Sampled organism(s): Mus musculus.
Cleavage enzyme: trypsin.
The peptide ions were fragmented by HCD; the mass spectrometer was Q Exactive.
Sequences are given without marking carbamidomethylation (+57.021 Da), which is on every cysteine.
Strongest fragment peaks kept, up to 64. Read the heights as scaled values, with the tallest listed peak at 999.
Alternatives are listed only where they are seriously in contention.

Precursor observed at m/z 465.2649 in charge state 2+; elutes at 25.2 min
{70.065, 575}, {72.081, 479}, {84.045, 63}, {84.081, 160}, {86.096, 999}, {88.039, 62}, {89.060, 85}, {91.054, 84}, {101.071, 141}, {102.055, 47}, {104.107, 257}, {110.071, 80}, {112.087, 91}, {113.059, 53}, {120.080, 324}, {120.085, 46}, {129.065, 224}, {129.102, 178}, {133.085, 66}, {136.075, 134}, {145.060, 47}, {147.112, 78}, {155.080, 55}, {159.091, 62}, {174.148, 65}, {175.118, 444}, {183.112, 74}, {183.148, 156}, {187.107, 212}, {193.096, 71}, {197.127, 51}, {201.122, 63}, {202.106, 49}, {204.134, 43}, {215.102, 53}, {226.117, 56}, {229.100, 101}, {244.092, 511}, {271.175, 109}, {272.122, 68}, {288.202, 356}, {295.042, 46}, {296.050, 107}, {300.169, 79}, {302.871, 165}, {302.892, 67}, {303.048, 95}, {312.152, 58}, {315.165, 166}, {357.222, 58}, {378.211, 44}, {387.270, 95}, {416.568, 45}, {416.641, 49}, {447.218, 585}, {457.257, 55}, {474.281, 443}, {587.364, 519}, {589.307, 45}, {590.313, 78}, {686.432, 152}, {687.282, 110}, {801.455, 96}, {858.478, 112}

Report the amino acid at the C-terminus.
Arginine, written R.

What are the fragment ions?
175.118,y1 +R
288.202,y2 +L
474.281,y3 +W
587.364,y4 +L
686.432,y5 +V
801.455,y6 +D
858.478,y7 +G
129.065,b2 +AG
244.092,b3 +D
271.175,y2-NH3
457.257,y3-NH3
101.071,a2
187.107,int(DV-CO)
215.102,int(DV)
272.122,int(GDV)
300.169,int(LW)
72.081,immonium V
86.096,immonium L/I
88.039,immonium D
112.087,immonium R-NH3
159.091,immonium W

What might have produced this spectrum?
AGDVLWLR [very strong, 99%]

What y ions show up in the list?
y1, y2, y3, y4, y5, y6 and y7.

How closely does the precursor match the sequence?
The m/z should be 465.2638 in theory, so the error is +2.4 ppm.

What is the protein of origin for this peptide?
Fermitin family homolog 3 (Fermt3, Q8K1B8), residues 243 to 250.